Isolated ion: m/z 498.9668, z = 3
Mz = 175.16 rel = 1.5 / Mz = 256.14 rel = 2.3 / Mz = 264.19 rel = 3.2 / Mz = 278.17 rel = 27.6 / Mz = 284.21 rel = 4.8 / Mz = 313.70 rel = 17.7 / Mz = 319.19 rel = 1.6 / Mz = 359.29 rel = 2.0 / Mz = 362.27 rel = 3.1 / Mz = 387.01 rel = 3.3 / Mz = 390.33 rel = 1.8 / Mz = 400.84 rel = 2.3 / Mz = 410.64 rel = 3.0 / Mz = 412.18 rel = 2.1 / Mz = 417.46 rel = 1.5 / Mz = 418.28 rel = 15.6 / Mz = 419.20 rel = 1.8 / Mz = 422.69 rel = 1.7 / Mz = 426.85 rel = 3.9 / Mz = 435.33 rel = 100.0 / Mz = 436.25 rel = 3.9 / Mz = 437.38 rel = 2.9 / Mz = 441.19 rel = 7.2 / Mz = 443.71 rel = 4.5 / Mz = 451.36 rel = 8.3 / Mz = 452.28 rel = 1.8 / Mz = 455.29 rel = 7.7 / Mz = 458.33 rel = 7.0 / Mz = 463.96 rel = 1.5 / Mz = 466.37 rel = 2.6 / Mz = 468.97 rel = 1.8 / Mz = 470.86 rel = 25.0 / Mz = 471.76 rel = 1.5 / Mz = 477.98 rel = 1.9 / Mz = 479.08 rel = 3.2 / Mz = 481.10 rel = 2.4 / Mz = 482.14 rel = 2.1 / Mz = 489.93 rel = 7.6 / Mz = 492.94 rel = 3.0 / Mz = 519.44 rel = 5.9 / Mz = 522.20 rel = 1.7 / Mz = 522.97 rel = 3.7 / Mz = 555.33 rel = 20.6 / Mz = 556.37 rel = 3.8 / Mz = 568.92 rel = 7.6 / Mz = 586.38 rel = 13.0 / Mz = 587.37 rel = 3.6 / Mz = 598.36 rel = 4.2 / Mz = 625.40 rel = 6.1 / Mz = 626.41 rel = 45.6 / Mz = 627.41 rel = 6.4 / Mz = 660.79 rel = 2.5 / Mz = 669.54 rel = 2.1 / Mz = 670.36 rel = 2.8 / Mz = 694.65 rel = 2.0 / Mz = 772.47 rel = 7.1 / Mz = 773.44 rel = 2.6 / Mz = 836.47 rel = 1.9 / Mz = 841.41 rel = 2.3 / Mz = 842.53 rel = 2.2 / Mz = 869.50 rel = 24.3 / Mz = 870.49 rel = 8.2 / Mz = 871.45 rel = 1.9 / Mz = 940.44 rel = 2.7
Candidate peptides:
1) [+304.2071]-IHAPWQVLAR 0.99
Modifications: a TMTpro tag on the N-terminus
Formula: C64[13C]7H112N18[15N]2O15
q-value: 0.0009
Protein match: Anoctamin-2 (ANO2, Q9NQ90)
Taxon: Homo sapiens
Observed mass: 1493.879 Da
What each peak is: 175.16 y1, 278.17 b2 2+, 313.70 b3 2+, 359.29 y3, 362.27 b4 2+, 418.28 b1, 419.20 b1 13C, 435.33 y7 2+, 455.29 b5 2+, 458.33 y4, 470.86 y8 2+, 519.44 b6 2+, 555.33 b2, 556.37 b2 13C, 568.92 b7 2+, 586.38 y5, 587.37 y5 13C, 598.36 a3, 625.40 b8 2+, 626.41 b3, 627.41 b3 13C, 772.47 y6, 773.44 y6 13C, 869.50 y7, 870.49 y7 13C

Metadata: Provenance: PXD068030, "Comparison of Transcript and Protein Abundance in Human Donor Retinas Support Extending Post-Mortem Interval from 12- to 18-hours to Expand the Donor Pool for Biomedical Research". The sample material stems from Homo sapiens. Recorded for this sample: material: retina (macular punch inferior to fovea); mixed in multiplex: post-mortem interval 12 h and 18 h, 7 donors; fraction: high pH fraction 33% acetonitrile. For digestion, trypsin was used. Instrument: Orbitrap Eclipse (fragmentation by CID). Fragments were measured at unit resolution, so match them within 0.5 m/z.